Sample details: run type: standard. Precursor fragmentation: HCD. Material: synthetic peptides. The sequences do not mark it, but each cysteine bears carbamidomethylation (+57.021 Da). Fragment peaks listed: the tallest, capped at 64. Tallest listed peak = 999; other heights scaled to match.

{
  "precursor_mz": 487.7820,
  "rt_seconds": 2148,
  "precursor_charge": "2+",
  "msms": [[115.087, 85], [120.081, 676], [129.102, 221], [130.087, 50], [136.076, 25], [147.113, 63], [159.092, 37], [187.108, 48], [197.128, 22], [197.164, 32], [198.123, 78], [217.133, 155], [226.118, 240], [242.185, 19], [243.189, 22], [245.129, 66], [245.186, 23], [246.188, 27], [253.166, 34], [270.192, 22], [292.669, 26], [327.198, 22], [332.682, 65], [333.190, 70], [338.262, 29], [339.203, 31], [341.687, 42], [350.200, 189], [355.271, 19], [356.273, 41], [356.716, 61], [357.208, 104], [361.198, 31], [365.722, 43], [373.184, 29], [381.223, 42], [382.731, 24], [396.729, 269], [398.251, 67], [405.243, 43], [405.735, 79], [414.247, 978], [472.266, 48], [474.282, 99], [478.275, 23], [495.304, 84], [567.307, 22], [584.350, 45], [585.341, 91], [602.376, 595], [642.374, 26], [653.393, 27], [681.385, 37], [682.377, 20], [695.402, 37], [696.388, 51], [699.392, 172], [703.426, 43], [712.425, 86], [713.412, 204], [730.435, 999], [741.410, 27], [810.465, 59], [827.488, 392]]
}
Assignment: FPQIRWK
Reliability: 0.98
Modified residues: none | Formula: C48H71N13O9 | Precursor mass error: -0.3 ppm | Matched intensity: 73% | Observed mass: 973.549 Da
Matched peaks: imm F (120.081) | y1-H2O+ (129.102) | y1-NH3+ (130.087) | y1+ (147.113) | imm W (159.092) | int PQ-CO (198.123) | a2+ (217.133) | int PQ (226.118) | b2+ (245.129) | int IR (270.192) | y2+ (333.190) | int PQI (339.203) | y5-NH3++ (357.208) | y5++ (365.722) | b3+ (373.184) | int QIR (398.251) | y6-NH3++ (405.735) | y6++ (414.247) | y3-NH3+ (472.266) | int PQIR (495.304) | y4+ (602.376) | b5+ (642.374) | int PQIRW (681.385) | y5-NH3+ (713.412) | y5+ (730.435) | y6-NH3+ (810.465) | y6+ (827.488)